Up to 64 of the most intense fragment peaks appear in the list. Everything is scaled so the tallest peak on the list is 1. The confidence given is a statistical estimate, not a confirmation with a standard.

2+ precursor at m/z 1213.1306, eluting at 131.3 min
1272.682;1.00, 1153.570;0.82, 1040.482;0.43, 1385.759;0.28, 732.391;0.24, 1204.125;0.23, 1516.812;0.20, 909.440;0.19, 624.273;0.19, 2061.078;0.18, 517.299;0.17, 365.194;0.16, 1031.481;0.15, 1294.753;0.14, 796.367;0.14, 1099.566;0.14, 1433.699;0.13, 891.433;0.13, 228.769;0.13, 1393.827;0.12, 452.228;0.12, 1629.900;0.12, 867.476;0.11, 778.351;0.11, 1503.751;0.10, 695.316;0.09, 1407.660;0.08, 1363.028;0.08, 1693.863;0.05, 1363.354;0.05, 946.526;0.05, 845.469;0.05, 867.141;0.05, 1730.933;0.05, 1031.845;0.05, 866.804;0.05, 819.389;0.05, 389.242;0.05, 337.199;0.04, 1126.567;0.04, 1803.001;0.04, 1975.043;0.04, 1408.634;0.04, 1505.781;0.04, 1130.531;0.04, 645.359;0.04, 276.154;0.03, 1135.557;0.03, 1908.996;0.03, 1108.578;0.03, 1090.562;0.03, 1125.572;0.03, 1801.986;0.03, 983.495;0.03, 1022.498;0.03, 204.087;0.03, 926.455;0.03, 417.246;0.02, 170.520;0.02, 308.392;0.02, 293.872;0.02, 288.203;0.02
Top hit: AGVHSGDATLMLPTQTISQGAIEK [99%]
PTMs: none | Formula: C103H173N29O36S | Precursor mass error: +6.1 ppm | Intensity explained: 77% | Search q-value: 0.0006 | Species: Mus musculus | Precursor neutral mass: 2424.247 Da | Specificity: one end was not made by the enzyme | Residues the ladder does not order: A1-V3, G6-D7, P13-Q15, E23-K24
Peaks accounted for: 276.154 is y2, 337.199 is a4, 365.194 is b4, 389.242 is y3, 452.228 is b5, 517.299 is y5, 624.273 is b7, 645.359 is y6, 695.316 is b8, 732.391 is y7, 778.351 is b9-H2O, 796.367 is b9, 845.469 is y8, 891.433 is b10-H2O, 909.440 is b10, 946.526 is y9, 983.495 is b20++, 1022.498 is y20-NH3++, 1040.482 is b11, 1090.562 is y21-H2O++, 1099.566 is y21++, 1125.572 is a12, 1126.567 is a12 iso1, 1135.557 is b12-H2O, 1153.570 is b12, 1204.125 is p-H2O++, 1272.682 is y12, 1385.759 is y13, 1516.812 is y14, 1629.900 is y15, 1693.863 is b17, 1730.933 is y16, 1801.986 is y17, 1803.001 is y17 iso1, 2061.078 is y20

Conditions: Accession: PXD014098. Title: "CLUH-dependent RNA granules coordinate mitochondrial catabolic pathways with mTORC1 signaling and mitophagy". Organism of origin: Mus musculus. Recorded for this sample: material: primary hepatocytes; genotype: liver-specific Cluh knockout. enzyme=trypsin. Instrument used: Q Exactive. Fragmentation used: HCD.